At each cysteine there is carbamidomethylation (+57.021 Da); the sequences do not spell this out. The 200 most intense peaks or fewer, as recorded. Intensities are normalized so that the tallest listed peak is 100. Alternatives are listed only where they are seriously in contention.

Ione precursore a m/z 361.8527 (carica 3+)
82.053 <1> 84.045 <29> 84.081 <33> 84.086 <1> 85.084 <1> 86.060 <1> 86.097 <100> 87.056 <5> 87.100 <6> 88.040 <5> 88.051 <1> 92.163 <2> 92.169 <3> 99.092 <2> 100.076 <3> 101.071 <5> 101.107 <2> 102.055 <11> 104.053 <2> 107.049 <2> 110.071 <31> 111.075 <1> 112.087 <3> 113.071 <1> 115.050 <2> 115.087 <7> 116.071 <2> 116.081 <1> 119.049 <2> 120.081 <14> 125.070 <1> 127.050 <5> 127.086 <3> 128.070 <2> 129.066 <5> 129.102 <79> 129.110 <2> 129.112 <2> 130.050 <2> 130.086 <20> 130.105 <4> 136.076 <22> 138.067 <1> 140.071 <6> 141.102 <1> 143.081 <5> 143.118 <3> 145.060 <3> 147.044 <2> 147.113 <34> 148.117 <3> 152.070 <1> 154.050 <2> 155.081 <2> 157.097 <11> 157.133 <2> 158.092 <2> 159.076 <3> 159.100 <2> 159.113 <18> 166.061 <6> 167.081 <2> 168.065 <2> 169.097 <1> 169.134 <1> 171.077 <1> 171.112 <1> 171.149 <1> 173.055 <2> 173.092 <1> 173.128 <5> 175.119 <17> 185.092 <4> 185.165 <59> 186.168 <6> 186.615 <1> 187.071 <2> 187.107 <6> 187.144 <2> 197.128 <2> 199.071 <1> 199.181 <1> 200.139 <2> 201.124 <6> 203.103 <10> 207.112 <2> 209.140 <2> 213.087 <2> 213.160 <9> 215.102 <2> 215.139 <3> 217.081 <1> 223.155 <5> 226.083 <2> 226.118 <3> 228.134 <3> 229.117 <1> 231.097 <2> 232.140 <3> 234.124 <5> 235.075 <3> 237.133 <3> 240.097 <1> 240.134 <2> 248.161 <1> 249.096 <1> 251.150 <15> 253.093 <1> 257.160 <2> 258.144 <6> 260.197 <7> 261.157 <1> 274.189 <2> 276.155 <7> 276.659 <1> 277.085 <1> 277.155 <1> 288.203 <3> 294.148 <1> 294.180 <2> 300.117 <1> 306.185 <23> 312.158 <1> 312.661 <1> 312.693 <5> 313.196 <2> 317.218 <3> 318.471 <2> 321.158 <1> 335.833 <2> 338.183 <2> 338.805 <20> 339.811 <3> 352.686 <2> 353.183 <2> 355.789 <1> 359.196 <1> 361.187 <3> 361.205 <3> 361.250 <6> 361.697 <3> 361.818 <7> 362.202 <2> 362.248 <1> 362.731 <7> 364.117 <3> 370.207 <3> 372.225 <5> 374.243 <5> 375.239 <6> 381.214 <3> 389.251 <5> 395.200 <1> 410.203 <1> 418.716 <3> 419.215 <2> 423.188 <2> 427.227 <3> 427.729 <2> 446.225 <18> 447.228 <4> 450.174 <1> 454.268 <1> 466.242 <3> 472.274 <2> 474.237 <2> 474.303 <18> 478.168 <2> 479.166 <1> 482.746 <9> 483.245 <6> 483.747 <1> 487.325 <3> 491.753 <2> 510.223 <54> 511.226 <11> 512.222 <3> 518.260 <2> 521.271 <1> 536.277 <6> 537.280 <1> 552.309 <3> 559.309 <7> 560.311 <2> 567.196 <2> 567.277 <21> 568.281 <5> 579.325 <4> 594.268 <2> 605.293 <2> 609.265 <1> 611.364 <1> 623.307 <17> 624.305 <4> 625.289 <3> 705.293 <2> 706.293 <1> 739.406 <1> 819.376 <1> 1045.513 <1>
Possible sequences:
1. TENDHINLK 99%
Mods: none
Chemical formula: C45H74N14O17
Mass error: +0.6 ppm
Intensity explained: 37%
Cleavages seen: 8 of 8
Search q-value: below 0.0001
Observed mass: 1082.536 Da
Order taken from the database: none
Peak labels: Imm-E-H2O (84.045), Imm-K-NH3 (84.081), Imm-K-NH3 isotope (85.084), Imm-L/I (86.097), Imm-N (87.056), Imm-L/I isotope (87.100), Imm-D (88.040), Imm-K (101.107), Imm-E (102.055), Imm-H (110.071), Imm-H isotope (111.075), y1-H2O (129.102), y1-NH3 (130.086), y1 (147.113), y1 isotope (148.117), a2 (203.103), b2-H2O (213.087), b2 (231.097), y2 (260.197), y5 2+ (312.693), y5 2+ isotope (313.196), y6 2+ (370.207), y3 (374.243), y7-NH3 2+ (418.716), y7-NH3 2+ isotope (419.215), y7 2+ (427.227), y7 2+ isotope (427.729), y8-H2O 2+ (482.746), y8-H2O 2+ isotope (483.245), y8-H2O 2+ 2nd isotope (483.747), y4 (487.325), y8 2+ (491.753), y6 (739.406)

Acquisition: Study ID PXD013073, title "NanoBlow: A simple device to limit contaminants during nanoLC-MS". The sample under study is from Mus musculus. Experimental condition: material: brain tryptic digest; dose: 100 ng peptide injected. Digestion was done with trypsin. Acquired on Q Exactive with HCD.